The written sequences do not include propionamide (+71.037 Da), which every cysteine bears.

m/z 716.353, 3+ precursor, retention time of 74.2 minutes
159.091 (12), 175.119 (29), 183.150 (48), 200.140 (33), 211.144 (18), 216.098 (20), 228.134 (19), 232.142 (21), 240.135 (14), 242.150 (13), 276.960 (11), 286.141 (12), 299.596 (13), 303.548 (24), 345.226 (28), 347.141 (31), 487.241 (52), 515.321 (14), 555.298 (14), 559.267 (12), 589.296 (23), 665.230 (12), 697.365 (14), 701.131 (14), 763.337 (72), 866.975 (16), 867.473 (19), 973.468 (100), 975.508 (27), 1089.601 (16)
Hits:
- TNMLLQLDGSTPICEDIGR - fairly confident
Monoisotopic mass: 2146.0398 Da
Explained intensity: 64%
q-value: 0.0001
Measured neutral mass: 2146.037 Da
Fragment annotation:
175.119	y1
183.150	internal-PI-CO
211.144	internal-PI
216.098	b2
232.142	y2
242.150	internal-LQ
286.141	y5-H2O++
345.226	y3
347.141	b3
487.241	y8++
555.298	b5-H2O
589.296	y5
763.337	y6
973.468	y8

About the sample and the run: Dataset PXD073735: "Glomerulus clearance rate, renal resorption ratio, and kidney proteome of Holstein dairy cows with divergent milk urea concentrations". The specimen is from Bos taurus. Recorded for this sample: strain: German Holstein; material: kidney cortex and medulla; medium: total mixed ration, 15% crude protein. Enzyme used for proteolysis: trypsin. Measurements were performed with Q Exactive HF as the instrument.